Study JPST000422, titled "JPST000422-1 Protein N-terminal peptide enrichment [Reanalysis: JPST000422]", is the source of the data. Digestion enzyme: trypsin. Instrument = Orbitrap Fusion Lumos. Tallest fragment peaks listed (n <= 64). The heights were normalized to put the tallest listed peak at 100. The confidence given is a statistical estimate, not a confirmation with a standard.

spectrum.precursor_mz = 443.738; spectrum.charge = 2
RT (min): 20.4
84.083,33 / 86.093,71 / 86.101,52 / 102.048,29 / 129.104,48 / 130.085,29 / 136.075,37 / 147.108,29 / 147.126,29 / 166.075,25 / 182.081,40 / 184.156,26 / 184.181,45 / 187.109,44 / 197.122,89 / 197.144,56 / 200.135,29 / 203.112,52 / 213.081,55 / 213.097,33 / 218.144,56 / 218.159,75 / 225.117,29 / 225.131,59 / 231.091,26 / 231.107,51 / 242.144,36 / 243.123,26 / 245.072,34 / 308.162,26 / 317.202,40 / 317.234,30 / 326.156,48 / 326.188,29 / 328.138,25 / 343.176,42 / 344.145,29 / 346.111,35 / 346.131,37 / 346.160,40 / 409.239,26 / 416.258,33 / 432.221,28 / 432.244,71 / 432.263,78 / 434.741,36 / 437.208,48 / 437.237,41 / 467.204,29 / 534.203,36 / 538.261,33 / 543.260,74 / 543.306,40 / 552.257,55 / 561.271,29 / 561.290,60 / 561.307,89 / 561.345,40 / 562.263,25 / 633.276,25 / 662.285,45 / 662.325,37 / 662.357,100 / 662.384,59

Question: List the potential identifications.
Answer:
  [-17.0265]-QLTEDVAK [99%]

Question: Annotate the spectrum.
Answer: 147.108: y1, 218.144: y2, 317.202: y3, 432.244: y4, 561.290: y5, 662.325: y6, 225.117: b2, 326.156: b3, 130.085: y1-17, 200.135: y2-18, 543.260: y5-18, 308.162: b3-18, 437.208: b4-18, 197.122: a2, 86.093: imm L/I

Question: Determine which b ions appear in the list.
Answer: b2 and b3.

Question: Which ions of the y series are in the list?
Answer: y1, y2, y3, y4, y5 and y6.

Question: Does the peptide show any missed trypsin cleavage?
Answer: None were missed.